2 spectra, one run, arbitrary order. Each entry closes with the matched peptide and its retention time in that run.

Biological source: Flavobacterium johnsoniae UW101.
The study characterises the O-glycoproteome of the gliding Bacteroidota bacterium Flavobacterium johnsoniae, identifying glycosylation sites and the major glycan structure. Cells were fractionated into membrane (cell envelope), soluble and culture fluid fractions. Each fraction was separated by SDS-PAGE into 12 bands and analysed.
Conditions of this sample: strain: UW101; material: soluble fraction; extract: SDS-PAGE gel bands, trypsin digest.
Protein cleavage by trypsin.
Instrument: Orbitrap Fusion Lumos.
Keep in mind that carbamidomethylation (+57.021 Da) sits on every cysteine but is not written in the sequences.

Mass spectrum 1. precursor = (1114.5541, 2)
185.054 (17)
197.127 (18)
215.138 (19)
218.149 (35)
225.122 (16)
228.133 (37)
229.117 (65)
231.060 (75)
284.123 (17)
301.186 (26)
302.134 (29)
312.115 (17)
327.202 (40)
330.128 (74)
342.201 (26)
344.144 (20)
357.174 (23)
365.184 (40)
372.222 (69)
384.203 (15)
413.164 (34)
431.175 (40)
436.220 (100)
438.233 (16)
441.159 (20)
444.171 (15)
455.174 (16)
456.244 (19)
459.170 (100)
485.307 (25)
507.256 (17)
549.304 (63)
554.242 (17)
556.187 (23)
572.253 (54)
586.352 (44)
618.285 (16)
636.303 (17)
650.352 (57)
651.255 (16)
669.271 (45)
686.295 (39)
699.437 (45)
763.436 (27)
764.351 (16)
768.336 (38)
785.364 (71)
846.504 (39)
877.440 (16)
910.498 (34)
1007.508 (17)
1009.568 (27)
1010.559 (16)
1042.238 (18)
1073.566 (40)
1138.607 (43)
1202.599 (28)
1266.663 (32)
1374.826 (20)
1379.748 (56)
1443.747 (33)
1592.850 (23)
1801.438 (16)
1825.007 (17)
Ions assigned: 218.149 is y(2)+ | 365.184 is y(3)+ | 436.220 is y(4)+ | 549.304 is y(5)+ | 650.352 is y(6)+ | 763.436 is y(7)+ | 910.498 is y(8)+ | 1073.566 is y(9)+ | 1202.599 is y(10)+ | 1443.747 is y(12)+ | 231.060 is b(2)+ | 330.128 is b(3)+ | 459.170 is b(4)+ | 572.253 is b(5)+ | 686.295 is b(6)+ | 785.364 is b(7)+ | 301.186 is y(3)-CH4SO+ | 372.222 is y(4)-CH4SO+ | 485.307 is y(5)-CH4SO+ | 586.352 is y(6)-CH4SO+ | 699.437 is y(7)-CH4SO+ | 846.504 is y(8)-CH4SO+ | 1009.568 is y(9)-CH4SO+ | 1138.607 is y(10)-CH4SO+ | 1266.663 is y(11)-CH4SO+ | 1379.748 is y(12)-CH4SO+ | 1592.850 is y(14)-CH4SO+ | 312.115 is b(3)-H2O+ | 441.159 is b(4)-H2O+ | 554.242 is b(5)-H2O+ | 669.271 is b(6)-NH3+ | 768.336 is b(7)-NH3+ | 302.134 is a(3)+ | 431.175 is a(4)+ | 197.127 is int. LT-H2O | 215.138 is int. LT | 228.133 is int. LN | 229.117 is int. VE | 327.202 is int. LNV | 342.201 is int. VEL | 344.144 is int. DVE | 357.174 is int. ELN | 456.244 is int. VELN
Proposed peptides:
  N(deam)DVELNVLQEYFLTIAM(ox)AK 0.98
Recorded at 57.3 min

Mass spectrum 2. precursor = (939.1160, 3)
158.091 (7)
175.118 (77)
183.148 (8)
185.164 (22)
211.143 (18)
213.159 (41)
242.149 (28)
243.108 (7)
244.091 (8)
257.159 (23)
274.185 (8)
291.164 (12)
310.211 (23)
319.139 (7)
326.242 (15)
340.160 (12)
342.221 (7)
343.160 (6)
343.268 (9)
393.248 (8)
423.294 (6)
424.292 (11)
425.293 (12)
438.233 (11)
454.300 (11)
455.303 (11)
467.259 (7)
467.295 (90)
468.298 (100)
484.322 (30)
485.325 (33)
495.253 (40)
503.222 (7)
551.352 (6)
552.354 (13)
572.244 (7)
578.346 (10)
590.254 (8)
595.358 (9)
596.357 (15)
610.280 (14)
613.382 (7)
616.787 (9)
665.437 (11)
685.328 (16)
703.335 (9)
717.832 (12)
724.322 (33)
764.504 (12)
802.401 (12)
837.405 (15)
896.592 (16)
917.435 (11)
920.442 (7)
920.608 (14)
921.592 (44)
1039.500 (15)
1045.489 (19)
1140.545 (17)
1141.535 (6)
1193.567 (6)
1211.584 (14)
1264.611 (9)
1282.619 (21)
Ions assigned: 291.164 is y(3)+ | 438.233 is y(4)+ | 495.253 is y(5)+ | 610.280 is y(6)+ | 724.322 is y(7)+ | 837.405 is y(8)+ | 1039.500 is y(10)+ | 1140.545 is y(11)+ | 1211.584 is y(12)+ | 1282.619 is y(13)+ | 340.160 is b(3)+ | 503.222 is b(4)+ | 590.254 is b(5)+ | 703.335 is b(6)+ | 802.401 is b(7)+ | 917.435 is b(8)+ | 1045.489 is b(9)+ | 717.832 is b(13)++ | 920.442 is y(9)-H2O+ | 1193.567 is y(12)-H2O+ | 1264.611 is y(13)-H2O+ | 243.108 is b(4)-H2O++ | 572.244 is b(5)-H2O+ | 685.328 is b(6)-H2O+ | 242.149 is int. AVA | 319.139 is int. FGN | 343.160 is int. VDQ
Proposed peptides:
  TTHYSIVDQFGNAVAATTTINDGFGSK 0.99
Recorded at 40.1 min